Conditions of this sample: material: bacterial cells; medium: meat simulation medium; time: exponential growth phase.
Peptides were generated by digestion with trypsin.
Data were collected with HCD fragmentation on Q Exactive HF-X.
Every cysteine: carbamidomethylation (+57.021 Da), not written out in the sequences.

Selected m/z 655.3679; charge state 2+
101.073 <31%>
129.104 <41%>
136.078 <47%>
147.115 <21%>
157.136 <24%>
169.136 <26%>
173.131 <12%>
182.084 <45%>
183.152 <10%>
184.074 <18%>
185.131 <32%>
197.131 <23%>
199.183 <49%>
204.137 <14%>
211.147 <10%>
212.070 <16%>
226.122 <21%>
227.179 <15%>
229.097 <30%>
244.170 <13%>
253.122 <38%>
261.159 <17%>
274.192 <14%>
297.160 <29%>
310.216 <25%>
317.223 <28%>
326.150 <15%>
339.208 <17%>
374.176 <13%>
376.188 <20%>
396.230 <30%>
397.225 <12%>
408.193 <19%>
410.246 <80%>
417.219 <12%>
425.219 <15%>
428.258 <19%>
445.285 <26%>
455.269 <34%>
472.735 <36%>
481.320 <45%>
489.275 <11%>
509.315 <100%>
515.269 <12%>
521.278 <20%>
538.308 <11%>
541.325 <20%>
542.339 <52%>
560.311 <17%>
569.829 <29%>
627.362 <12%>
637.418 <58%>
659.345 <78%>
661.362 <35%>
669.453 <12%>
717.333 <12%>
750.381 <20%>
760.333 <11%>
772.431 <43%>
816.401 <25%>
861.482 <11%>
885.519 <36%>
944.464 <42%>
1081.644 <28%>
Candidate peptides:
- NNPVLIGEP[Oxidation]GVGK (confidence 0.70)
Peaks accounted for: 129.104 = y1-H2O, 147.115 = y1, 204.137 = y2, 212.070 = b2-NH3, 229.097 = b2, 310.216 = int PVL, 326.150 = b3, 397.225 = a4, 408.193 = b4-NH3, 425.219 = b4, 521.278 = b5-NH3, 538.308 = b5, 541.325 = y11^2, 659.345 = y7, 772.431 = y8, 885.519 = y9, 1081.644 = y11